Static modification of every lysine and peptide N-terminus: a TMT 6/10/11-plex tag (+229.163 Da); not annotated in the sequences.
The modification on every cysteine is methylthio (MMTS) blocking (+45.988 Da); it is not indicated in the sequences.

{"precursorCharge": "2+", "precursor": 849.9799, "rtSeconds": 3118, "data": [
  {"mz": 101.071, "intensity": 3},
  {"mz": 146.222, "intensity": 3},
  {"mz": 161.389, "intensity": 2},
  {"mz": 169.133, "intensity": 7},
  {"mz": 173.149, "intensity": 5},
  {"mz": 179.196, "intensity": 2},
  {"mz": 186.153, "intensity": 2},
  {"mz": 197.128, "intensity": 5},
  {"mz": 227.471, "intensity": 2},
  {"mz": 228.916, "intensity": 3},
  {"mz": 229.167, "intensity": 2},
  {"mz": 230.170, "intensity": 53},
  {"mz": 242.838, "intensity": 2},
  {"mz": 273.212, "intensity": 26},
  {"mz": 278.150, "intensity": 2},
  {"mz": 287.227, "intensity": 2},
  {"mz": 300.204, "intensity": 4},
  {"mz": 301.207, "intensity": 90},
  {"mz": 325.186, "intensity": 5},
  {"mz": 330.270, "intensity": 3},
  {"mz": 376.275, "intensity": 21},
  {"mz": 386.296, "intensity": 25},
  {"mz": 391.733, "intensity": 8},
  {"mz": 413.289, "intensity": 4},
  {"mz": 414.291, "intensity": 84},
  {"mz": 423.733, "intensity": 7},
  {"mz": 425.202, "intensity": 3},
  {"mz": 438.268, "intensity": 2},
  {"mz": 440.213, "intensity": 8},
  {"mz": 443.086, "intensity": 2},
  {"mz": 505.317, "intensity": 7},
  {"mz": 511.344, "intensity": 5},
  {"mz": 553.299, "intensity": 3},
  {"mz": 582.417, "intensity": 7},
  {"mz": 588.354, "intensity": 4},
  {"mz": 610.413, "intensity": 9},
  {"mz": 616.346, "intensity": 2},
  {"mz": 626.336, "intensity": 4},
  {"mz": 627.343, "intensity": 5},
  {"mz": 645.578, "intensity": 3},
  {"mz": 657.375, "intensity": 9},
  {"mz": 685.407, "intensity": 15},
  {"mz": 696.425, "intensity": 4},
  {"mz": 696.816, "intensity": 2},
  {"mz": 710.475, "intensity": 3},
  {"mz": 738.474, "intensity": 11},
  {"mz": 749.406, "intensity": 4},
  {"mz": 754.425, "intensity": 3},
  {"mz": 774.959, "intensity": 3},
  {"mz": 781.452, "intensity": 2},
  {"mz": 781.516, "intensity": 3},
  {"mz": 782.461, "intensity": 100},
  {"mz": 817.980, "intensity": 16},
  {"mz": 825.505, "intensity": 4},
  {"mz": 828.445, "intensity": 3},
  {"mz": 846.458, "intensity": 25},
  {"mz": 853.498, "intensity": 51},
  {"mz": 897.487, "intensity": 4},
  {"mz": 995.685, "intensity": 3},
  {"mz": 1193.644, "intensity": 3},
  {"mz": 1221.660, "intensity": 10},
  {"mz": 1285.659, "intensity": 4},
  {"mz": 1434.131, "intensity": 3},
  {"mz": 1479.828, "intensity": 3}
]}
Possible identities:
#1 ALPVQDPPM(ox)EK (firm)
PTMs: oxidation on M9 | Elemental formula: C70[13C]8H129N15[15N]2O22S | Mass error: +1.4 ppm | Organism: Oryctolagus cuniculus
Identified fragments:
y1+	376.275
y2+	505.317
y4+	749.406
y5+	846.458
y5++	423.733
y9+	1285.659
b1+	301.207
b2+	414.291
b3+	511.344
b4+	610.413
b5+	738.474
b6+	853.498
y3-CH4SO+	588.354
y4-CH4SO+	685.407
y5-CH4SO+	782.461
y5-H2O+	828.445
y5-CH4SO++	391.733
y6-CH4SO+	897.487
y9-CH4SO+	1221.660
a1+	273.212
a2+	386.296
a4+	582.417
a5+	710.475
a6+	825.505
precursor-CH4SO++	817.980
int(PV-CO)	169.133
int(PV)	197.128
int(PVQ)	325.186
int(LPVQ)	438.268
int(PVQD)	440.213
immonium Q	101.071
tag ion	230.170

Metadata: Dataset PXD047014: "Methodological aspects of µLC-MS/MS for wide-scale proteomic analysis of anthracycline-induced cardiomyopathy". Material from Oryctolagus cuniculus was analysed. Sample conditions: strain: New Zealand White; material: left ventricular myocardium; tmt channels: daunorubicin-treated and saline control, 3 animals each. Digestion protease: trypsin. These are HCD spectra acquired on Q Exactive.